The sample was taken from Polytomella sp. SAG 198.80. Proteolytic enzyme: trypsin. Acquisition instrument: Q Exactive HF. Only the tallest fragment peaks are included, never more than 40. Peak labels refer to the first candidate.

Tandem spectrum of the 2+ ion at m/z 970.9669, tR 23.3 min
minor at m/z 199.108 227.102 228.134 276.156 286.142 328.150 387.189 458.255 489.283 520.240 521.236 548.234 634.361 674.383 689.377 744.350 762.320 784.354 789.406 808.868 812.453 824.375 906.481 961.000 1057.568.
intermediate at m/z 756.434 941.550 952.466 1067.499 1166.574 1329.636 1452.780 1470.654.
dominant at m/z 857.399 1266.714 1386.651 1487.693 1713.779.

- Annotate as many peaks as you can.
    1487.69 y12
  857.40 y14^2+
  1386.65 y11
  1713.78 y14
  1166.57 y9
  1067.50 y8
  952.47 y7
  1329.64 y10
  1470.65 y12-NH3
  744.35 y12^2+
  674.38 y5
  227.10 internal PE
  328.15 internal PET
  824.38 b14-H2O^2+
  789.41 y6
  199.11 internal PE-CO
  808.87 y13^2+
  548.23 internal PETGY
  228.13 b2
  387.19 y3-H2O
  276.16 y2

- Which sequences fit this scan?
  LNPETGYVDYDRLEEK
How sure: high
Alternative assignments: none